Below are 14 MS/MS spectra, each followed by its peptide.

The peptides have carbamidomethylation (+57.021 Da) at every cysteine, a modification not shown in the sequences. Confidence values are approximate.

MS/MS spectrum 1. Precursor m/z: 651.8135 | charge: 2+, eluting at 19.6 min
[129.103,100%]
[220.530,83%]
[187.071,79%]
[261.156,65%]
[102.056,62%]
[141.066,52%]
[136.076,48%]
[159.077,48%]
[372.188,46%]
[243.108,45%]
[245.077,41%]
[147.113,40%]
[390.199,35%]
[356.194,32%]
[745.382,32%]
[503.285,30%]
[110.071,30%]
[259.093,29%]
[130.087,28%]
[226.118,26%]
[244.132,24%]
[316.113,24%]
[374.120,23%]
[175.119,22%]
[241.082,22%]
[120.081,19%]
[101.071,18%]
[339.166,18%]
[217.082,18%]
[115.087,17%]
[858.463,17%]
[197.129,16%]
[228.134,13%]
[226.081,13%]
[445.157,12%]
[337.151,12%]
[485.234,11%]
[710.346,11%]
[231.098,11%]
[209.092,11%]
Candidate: ADEELNQIENK, probability 0.99
Calculated mass: 1301.6099 Da; Taxon: Plasmodium falciparum; Order taken from the database: A1-D2, N6-Q7
Assigned peaks: {"y1": 147.113, "y2": 261.156, "y3": 390.199, "y4": 503.285, "y6": 745.382, "y7": 858.463, "b2": 187.071, "b3": 316.113, "b4": 445.157, "y1-H2O": 129.103, "y1-NH3": 130.087, "y2-NH3": 244.132, "y3-H2O": 372.188, "a2": 159.077, "internal LNQ": 356.194, "internal DEE": 374.120, "internal ELNQ": 485.234, "immonium Q": 101.071, "immonium E": 102.056}

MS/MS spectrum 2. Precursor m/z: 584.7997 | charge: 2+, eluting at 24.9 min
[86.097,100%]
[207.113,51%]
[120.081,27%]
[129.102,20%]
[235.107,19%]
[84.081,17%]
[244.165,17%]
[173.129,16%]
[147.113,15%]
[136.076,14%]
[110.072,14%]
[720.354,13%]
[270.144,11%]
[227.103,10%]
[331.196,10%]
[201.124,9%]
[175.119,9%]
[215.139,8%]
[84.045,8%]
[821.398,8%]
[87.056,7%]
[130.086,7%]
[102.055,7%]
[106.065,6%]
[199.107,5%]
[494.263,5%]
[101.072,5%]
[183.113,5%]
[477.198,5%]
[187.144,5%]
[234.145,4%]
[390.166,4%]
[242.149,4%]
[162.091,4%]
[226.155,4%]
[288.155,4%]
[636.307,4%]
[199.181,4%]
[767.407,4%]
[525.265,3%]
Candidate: SFITPEYSPK, probability 0.99
Calculated mass: 1167.5812 Da; Taxon: Plasmodium falciparum; Order taken from the database: S1-F2, P5-E6
Assigned peaks: {"y1": 147.113, "y2": 244.165, "y3": 331.196, "y4": 494.263, "y6": 720.354, "y7": 821.398, "b2": 235.107, "y1-H2O": 129.102, "y1-NH3": 130.086, "y2-H2O": 226.155, "a2": 207.113, "internal IT-CO": 187.144, "internal TP": 199.107, "internal IT": 215.139, "internal PE": 227.103, "internal PEY": 390.166, "internal PEYS": 477.198, "immonium E-H2O": 84.045, "immonium K-NH3": 84.081, "immonium L/I": 86.097, "immonium E": 102.055, "immonium F": 120.081, "immonium Y": 136.076}

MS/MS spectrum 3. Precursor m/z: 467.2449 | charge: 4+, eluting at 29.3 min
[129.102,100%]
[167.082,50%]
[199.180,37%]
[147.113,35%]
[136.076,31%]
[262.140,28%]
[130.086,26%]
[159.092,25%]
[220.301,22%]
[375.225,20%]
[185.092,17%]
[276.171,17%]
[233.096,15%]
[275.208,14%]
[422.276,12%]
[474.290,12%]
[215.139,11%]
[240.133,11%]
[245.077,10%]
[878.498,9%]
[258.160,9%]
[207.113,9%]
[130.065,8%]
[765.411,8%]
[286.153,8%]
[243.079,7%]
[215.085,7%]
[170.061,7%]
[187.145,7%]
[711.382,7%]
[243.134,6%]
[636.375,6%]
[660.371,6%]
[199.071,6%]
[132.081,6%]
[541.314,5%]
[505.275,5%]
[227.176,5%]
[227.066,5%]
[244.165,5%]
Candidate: LIEMEDEKLEDVFKK, probability 0.99
Calculated mass: 1864.9492 Da; Taxon: Plasmodium falciparum; Order taken from the database: E3-K8, D11-V12
Assigned peaks: {"y1": 147.113, "y2": 275.208, "y3": 422.276, "y5": 636.375, "y6": 765.411, "y7": 878.498, "b2": 227.176, "y1-H2O": 129.102, "y1-NH3": 130.086, "a2": 199.180}

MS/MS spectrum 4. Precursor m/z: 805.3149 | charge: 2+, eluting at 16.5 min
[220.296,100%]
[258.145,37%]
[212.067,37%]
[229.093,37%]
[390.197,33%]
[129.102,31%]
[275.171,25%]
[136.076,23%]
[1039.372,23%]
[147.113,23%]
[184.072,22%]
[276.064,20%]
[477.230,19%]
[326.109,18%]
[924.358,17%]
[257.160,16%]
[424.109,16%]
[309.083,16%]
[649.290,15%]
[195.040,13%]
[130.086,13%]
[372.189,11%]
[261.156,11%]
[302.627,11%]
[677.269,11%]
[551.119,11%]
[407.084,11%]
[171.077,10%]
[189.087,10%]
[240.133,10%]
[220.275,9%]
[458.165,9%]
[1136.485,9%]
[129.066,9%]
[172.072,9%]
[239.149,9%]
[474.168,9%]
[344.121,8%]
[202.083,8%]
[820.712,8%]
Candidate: NNNDIDCDCVDQK, probability 0.99
Calculated mass: 1608.6144 Da; Taxon: Plasmodium falciparum; Order taken from the database: N3-D4, C7-D8, C9-V10
Assigned peaks: {"y1": 147.113, "y2": 275.171, "y3": 390.197, "y5": 649.290, "y7": 924.358, "y8": 1039.372, "b2": 229.093, "b4": 458.165, "y1-H2O": 129.102, "y1-NH3": 130.086, "y2-H2O": 257.160, "y2-NH3": 258.145, "y3-H2O": 372.189, "b2-NH3": 212.067, "b3-NH3": 326.109, "internal DC": 276.064, "internal NND": 344.121, "internal DCDC": 551.119}

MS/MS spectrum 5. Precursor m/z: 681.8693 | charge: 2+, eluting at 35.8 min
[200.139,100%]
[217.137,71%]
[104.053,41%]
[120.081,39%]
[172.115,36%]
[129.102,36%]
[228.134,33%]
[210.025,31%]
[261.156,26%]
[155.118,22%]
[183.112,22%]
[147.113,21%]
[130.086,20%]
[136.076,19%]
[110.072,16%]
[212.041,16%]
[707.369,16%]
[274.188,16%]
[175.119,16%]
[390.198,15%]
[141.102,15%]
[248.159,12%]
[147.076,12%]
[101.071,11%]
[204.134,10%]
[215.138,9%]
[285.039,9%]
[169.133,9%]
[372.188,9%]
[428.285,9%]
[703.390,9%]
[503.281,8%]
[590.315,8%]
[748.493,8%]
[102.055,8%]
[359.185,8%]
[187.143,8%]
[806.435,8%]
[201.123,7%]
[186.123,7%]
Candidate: NIMSTLLNVETK, probability 0.90
Calculated mass: 1361.7225 Da; Taxon: Plasmodium falciparum; Order taken from the database: N1-I2, M3-L6, N8-E10
Assigned peaks: {"y1": 147.113, "y2": 248.159, "y5": 590.315, "y6": 703.390, "b2": 228.134, "y1-H2O": 129.102, "y1-NH3": 130.086, "a2": 200.139, "immonium E": 102.055, "immonium M": 104.053}

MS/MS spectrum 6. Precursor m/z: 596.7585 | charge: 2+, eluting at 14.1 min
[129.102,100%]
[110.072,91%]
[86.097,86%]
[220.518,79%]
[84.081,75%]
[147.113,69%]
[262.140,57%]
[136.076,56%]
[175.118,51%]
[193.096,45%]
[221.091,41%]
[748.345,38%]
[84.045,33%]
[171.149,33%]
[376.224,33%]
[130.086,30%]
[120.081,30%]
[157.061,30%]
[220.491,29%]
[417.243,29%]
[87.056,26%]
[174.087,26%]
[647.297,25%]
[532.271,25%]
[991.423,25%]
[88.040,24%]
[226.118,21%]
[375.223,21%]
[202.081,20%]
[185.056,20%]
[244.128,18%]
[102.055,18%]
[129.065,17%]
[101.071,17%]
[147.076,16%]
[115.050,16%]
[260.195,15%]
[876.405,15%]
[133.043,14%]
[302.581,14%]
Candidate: NSDQTDDIER, probability 0.99
Calculated mass: 1191.5004 Da; Taxon: Plasmodium falciparum; Order taken from the database: N1-S2, I8-E9
Assigned peaks: {"y1": 175.118, "y3": 417.243, "y4": 532.271, "y5": 647.297, "y6": 748.345, "y7": 876.405, "y8": 991.423, "b2": 202.081, "b2-NH3": 185.056, "a1": 87.056, "a2": 174.087, "immonium E-H2O": 84.045, "immonium L/I": 86.097, "immonium D": 88.040, "immonium Q": 101.071, "immonium E": 102.055}

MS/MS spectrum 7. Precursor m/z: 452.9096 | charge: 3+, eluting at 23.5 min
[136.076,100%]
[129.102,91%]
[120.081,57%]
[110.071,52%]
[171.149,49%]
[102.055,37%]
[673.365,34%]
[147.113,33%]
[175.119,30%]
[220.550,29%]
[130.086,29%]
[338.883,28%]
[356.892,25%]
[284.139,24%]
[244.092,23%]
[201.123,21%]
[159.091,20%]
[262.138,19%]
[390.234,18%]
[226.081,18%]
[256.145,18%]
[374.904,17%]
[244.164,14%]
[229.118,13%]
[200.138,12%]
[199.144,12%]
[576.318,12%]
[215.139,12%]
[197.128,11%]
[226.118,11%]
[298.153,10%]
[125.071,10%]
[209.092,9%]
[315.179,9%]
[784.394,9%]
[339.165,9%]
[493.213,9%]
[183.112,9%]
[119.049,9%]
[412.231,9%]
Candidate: VVENLEPWKDK, probability 0.99
Calculated mass: 1355.7085 Da; Taxon: Plasmodium falciparum; Order taken from the database: E3-E6
Assigned peaks: {"y1": 147.113, "y2": 262.138, "y3": 390.234, "y4": 576.318, "y5": 673.365, "b2": 199.144, "y1-H2O": 129.102, "y1-NH3": 130.086, "y6-H2O": 784.394, "a2": 171.149, "internal PWK": 412.231, "immonium E": 102.055, "immonium W": 159.091}

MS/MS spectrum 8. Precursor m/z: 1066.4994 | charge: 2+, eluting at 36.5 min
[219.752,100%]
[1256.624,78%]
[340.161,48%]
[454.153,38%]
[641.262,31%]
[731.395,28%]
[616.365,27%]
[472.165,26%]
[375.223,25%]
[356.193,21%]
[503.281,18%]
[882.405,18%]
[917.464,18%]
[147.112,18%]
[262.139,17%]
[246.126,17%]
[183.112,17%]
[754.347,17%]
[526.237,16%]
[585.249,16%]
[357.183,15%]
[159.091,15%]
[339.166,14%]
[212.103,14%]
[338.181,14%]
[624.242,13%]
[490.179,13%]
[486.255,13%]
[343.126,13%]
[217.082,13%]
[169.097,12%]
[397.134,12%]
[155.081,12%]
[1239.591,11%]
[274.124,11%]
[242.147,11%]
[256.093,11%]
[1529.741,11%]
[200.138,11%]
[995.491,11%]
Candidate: ESDTGLCLPNQWDLQLDK, probability 0.99
Calculated mass: 2130.9892 Da; Taxon: Plasmodium falciparum; Order taken from the database: E1-S2, D3-G5, C7-L8, P9-Q11
Assigned peaks: {"y1": 147.112, "y2": 262.139, "y3": 375.223, "y4": 503.281, "y5": 616.365, "y6": 731.395, "y7": 917.464, "y10": 1256.624, "y12": 1529.741, "b2": 217.082, "b5": 490.179, "y4-NH3": 486.255, "y10-NH3": 1239.591, "b5-H2O": 472.165, "b6-H2O": 585.249, "internal PN": 212.103, "internal LQ": 242.147, "internal PNQ": 340.161, "internal PNQW": 526.237, "internal PNQWD": 641.262, "internal PNQWDL": 754.347, "immonium W": 159.091}

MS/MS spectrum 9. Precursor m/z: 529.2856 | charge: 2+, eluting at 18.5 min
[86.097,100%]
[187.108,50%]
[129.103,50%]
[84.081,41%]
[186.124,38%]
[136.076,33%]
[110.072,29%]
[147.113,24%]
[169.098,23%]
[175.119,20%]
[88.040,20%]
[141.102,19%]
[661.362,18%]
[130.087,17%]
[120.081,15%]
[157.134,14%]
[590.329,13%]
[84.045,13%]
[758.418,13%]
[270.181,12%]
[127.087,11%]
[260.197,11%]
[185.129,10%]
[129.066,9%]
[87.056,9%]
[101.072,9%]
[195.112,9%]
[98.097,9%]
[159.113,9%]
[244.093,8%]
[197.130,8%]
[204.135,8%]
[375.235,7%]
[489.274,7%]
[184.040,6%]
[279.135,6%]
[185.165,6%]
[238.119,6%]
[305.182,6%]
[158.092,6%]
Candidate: NVQINDNIK, probability 0.90
Calculated mass: 1056.5564 Da; Taxon: Plasmodium falciparum; Order taken from the database: N1-N5, D6-N7
Assigned peaks: {"y1": 147.113, "y2": 260.197, "y4": 489.274, "y1-H2O": 129.103, "y1-NH3": 130.087, "a1": 87.056, "a2": 186.124, "immonium Q-NH3": 84.045, "immonium K-NH3": 84.081, "immonium L/I": 86.097, "immonium D": 88.040, "immonium Q": 101.072}

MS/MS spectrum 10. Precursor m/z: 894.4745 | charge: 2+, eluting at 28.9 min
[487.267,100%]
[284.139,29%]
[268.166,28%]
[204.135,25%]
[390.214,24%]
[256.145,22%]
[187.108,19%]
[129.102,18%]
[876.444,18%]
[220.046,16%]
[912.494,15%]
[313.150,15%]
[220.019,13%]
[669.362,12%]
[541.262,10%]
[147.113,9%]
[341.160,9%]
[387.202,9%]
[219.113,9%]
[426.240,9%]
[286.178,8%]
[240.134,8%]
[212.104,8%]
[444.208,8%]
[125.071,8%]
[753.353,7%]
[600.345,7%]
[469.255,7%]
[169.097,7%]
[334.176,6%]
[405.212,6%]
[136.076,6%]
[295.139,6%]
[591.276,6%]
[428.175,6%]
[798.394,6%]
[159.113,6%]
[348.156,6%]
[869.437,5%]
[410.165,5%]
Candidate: VSVFAEKDPSQIPWGK, probability 0.99
Calculated mass: 1786.9254 Da; Taxon: Plasmodium falciparum; Order taken from the database: V1-S2, F4-D8, P9-Q11
Assigned peaks: {"y1": 147.113, "y2": 204.135, "y3": 390.214, "y4": 487.267, "y5": 600.345, "y8": 912.494, "b2": 187.108, "b3": 286.178, "b8": 876.444, "y1-H2O": 129.102, "y4-H2O": 469.255, "b2-H2O": 169.097, "b3-H2O": 268.166, "a2": 159.113, "internal FA": 219.113, "internal PW-CO": 256.145, "internal PW": 284.139, "internal PSQ-H2O": 295.139, "internal PSQ": 313.150, "internal SVF": 334.176, "internal PWG": 341.160, "internal FAE": 348.156, "internal SVFA": 405.212, "internal DPSQ": 428.175, "internal AEKD": 444.208}

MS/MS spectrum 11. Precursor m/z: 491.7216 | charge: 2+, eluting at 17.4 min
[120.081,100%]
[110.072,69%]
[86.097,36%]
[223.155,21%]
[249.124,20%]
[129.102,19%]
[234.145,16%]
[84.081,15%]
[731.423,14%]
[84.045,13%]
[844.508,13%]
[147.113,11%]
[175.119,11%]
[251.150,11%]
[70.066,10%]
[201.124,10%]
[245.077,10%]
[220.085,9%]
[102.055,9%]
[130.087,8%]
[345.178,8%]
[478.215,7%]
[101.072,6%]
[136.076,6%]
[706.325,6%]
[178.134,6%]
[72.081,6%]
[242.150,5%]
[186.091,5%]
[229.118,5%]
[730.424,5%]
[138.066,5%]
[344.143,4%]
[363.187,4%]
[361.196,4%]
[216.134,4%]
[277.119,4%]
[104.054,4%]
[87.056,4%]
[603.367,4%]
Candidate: FEDIDESK, probability 0.99
Calculated mass: 981.4291 Da; Taxon: Plasmodium falciparum; Order taken from the database: F1-E2, D3-I4
Assigned peaks: {"y1": 147.113, "y2": 234.145, "y3": 363.187, "y4": 478.215, "y6": 706.325, "b2": 277.119, "y1-H2O": 129.102, "y1-NH3": 130.087, "y2-H2O": 216.134, "y3-H2O": 345.178, "a2": 249.124, "internal DI-CO": 201.124, "internal DI": 229.118, "internal ED": 245.077, "internal DID": 344.143, "immonium E-H2O": 84.045, "immonium K-NH3": 84.081, "immonium L/I": 86.097, "immonium E": 102.055, "immonium F": 120.081}

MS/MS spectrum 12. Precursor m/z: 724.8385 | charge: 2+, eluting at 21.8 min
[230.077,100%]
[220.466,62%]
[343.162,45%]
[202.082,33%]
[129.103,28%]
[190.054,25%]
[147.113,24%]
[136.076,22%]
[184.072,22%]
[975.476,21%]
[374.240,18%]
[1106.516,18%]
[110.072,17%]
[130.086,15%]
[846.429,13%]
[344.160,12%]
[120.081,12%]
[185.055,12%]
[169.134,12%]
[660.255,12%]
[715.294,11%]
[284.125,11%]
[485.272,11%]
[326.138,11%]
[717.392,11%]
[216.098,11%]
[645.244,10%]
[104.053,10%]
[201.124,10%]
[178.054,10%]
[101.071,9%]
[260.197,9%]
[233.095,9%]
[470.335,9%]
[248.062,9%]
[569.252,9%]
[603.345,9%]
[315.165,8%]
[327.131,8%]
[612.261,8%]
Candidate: NDIMEENTQNLK, probability 0.99
Calculated mass: 1447.6613 Da; Taxon: Plasmodium falciparum; Order taken from the database: N1-D2, T8-Q9
Assigned peaks: {"y1": 147.113, "y2": 260.197, "y3": 374.240, "y5": 603.345, "y6": 717.392, "y7": 846.429, "y8": 975.476, "y9": 1106.516, "b2": 230.077, "b3": 343.162, "y1-H2O": 129.103, "y1-NH3": 130.086, "y4-NH3": 485.272, "b3-NH3": 326.138, "a2": 202.082, "a3": 315.165, "internal NT": 216.098, "immonium Q": 101.071, "immonium M": 104.053}

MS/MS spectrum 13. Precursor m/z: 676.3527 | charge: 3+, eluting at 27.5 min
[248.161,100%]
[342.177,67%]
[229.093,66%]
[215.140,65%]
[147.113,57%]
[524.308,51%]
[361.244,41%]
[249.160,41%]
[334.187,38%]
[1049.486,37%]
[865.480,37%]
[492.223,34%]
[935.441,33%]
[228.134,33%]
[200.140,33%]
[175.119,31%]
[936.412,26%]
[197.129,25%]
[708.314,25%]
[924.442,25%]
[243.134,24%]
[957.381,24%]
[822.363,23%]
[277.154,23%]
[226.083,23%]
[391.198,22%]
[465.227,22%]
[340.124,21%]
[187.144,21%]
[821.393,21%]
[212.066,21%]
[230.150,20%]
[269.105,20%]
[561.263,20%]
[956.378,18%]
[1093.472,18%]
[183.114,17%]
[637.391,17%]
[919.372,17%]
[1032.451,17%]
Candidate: IPVHMNENNLNNIYITK, probability 0.99
Calculated mass: 2026.0306 Da; Taxon: Plasmodium falciparum; Order taken from the database: I1-E7
Assigned peaks: {"y1": 147.113, "y2": 248.161, "y3": 361.244, "y4": 524.308, "y5": 637.391, "y7": 865.480, "b7": 821.393, "b8": 935.441, "b9": 1049.486, "y2-H2O": 230.150, "b9-NH3": 1032.451, "internal PVH": 334.187, "internal NNL": 342.177, "internal NIY": 391.198, "internal PVHM": 465.227, "internal PVHMNE": 708.314}

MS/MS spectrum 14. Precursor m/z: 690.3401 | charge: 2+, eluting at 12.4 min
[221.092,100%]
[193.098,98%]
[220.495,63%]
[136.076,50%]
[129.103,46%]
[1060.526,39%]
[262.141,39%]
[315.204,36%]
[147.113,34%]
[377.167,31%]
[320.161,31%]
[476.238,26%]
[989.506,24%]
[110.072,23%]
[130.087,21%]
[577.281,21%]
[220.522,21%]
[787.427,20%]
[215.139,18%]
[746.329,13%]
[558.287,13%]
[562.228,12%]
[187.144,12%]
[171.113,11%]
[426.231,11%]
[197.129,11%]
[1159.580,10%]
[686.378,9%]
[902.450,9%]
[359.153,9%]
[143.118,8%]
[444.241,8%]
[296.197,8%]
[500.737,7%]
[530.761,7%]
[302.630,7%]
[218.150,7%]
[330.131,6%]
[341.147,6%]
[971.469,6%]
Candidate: GYVASDTKNEPAK, probability 0.90
Calculated mass: 1378.6729 Da; Taxon: Plasmodium falciparum; Order taken from the database: G1-Y2
Assigned peaks: {"y1": 147.113, "y2": 218.150, "y3": 315.204, "y4": 444.241, "y5": 558.287, "y6": 686.378, "y7": 787.427, "y8": 902.450, "y9": 989.506, "y10": 1060.526, "y10²⁺": 530.761, "y11": 1159.580, "b2": 221.092, "b3": 320.161, "y1-H2O": 129.103, "y1-NH3": 130.087, "y4-H2O": 426.231, "y9-H2O": 971.469, "a2": 193.098, "internal VA-CO": 143.118, "internal VA": 171.113, "internal NEP": 341.147, "immonium Y": 136.076}

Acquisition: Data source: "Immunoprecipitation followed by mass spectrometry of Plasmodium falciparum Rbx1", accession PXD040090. The sample was prepared from Plasmodium falciparum 3D7. Conditions of this sample: genotype: episomal PfRbx1-myc expression; treatment: Myc-Trap immunoprecipitation; extract: anti-Myc immunoprecipitate eluate. Proteolysis was carried out with trypsin. The peptide ions were fragmented by HCD; the mass spectrometer was Q Exactive HF.